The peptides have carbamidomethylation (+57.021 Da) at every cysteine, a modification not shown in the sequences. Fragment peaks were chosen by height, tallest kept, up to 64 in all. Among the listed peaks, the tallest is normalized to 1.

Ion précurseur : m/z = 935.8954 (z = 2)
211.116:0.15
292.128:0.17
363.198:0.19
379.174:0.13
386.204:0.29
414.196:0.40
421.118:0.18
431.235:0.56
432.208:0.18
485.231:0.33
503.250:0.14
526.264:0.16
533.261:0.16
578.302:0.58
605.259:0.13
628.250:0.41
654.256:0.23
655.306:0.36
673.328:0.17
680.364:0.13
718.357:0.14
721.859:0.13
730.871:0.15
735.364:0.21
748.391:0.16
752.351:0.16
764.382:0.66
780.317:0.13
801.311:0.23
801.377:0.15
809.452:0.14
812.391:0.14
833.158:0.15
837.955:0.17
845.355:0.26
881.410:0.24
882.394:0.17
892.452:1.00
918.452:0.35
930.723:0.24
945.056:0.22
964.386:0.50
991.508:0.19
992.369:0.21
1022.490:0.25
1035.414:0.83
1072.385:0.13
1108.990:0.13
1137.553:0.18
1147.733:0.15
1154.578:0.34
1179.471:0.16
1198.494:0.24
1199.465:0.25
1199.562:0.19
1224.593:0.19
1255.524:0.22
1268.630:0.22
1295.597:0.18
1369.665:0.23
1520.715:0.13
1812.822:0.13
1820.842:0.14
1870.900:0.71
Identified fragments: 673.328 = y6, 654.256 = b6, 801.311 = b7 +F, 964.386 = b8 +Y, 1035.414 = b9 +A, 1198.494 = b10 +Y, 1255.524 = b11 +G, 628.250 = b11^2, 845.355 = b15^2, 655.306 = y6-H2O, 1199.562 = y10-H2O, 292.128 = int(AYG)
Proposed peptides: {"HSGEENFYAYGFSVTY": "60%"}
Neutral mass: 1869.776 Da

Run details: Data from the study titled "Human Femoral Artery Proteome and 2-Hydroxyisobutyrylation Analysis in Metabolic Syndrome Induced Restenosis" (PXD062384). Sample: Homo sapiens. Protein digestion was performed with trypsin. Data acquired on timsTOF Pro. Where isotope peaks gave a fragment's charge, it was converted to its singly charged m/z.